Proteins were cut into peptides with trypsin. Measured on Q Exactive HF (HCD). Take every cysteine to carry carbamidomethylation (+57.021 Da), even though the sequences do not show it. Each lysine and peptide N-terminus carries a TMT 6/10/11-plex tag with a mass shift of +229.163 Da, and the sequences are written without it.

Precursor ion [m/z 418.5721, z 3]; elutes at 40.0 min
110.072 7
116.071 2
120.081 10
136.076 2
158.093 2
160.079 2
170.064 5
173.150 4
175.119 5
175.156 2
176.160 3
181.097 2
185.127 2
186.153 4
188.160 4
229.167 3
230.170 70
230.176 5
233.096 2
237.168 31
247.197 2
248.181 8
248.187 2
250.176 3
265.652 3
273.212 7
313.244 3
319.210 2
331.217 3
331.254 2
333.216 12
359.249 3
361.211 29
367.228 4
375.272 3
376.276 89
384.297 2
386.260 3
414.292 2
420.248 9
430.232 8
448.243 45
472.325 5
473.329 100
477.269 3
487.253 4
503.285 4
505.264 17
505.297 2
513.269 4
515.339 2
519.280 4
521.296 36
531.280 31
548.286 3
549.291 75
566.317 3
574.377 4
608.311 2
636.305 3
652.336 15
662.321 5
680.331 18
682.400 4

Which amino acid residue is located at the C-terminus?
It is lysine (K).

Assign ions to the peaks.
[(376.276, "y1 +K"), (473.329, "y2 +P"), (237.168, "y2(2+)"), (574.377, "y3 +T"), (361.211, "b1 +M"), (448.243, "b2 +S"), (549.291, "b3 +T"), (680.331, "b4 +M"), (359.249, "y1-NH3"), (430.232, "b2-H2O"), (531.280, "b3-H2O"), (662.321, "b4-H2O"), (333.216, "a1"), (420.248, "a2"), (521.296, "a3"), (652.336, "a4"), (233.096, "TM internal"), (230.170, "intact tag")]

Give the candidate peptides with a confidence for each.
MSTMTPK
Confidence: 99%